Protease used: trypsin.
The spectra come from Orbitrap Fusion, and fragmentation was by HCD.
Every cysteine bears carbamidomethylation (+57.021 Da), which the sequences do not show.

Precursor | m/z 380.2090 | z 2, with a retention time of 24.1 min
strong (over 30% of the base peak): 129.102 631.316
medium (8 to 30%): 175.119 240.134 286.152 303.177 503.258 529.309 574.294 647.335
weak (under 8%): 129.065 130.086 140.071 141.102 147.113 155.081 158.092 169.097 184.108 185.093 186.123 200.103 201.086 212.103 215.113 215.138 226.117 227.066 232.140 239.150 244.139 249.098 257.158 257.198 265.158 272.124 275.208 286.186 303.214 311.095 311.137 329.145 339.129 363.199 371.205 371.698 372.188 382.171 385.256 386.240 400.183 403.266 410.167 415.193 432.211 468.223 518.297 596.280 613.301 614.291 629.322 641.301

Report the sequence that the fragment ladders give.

In neutral form, the 2+ precursor at m/z 380.2090 has a mass of 758.403 Da.

y series, reading in from the C-terminus, initial value water plus a proton (19.018):
y1 175.119: +156.101 = R
y2 232.140: +57.021 = G
y3 303.177: +71.037 = A
y5 503.258: +200.081 = tentatively A + E, order unknown
y6 574.294: +71.036 = A
y7 631.316: +57.022 = G
Subtracting the last y ion from MH+: 128.09 = K

In the b series, reading runs from the N-terminus and begins at a proton (1.007):
b2 186.123: +185.116 = tentatively G + K, order unknown
b3 257.158: +71.035 = A

That gives KGA[200.081 Da]AGR; these steps do not settle the rest.

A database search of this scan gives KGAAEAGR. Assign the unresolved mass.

- AE: calculated 200.080, observed 200.081
Its calculated mass is 758.404 Da, and the precursor gives 758.403.

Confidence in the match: secure, 99%
Assigned peaks: y(7) at 631.32, y(6) at 574.29, y(3) at 303.18, y(1) at 175.12, y(5) at 503.26, b(3)-NH3 at 240.13, y(3)-NH3 at 286.15, y(1)-NH3 at 158.09, internal GAAE at 329.15, y(2)-NH3 at 215.11, y(7)-NH3 at 614.29, internal AAE at 272.12, b(2)-NH3 at 169.10, internal AE at 201.09, b(3)-H2O at 239.15, internal GAA at 200.10, y(7)-H2O at 613.30, parent-NH3++ at 371.70, y(2) at 232.14, internal GA at 129.07, b(2) at 186.12, y(4)-NH3 at 415.19, b(3) at 257.16, parent-H2O++ at 371.21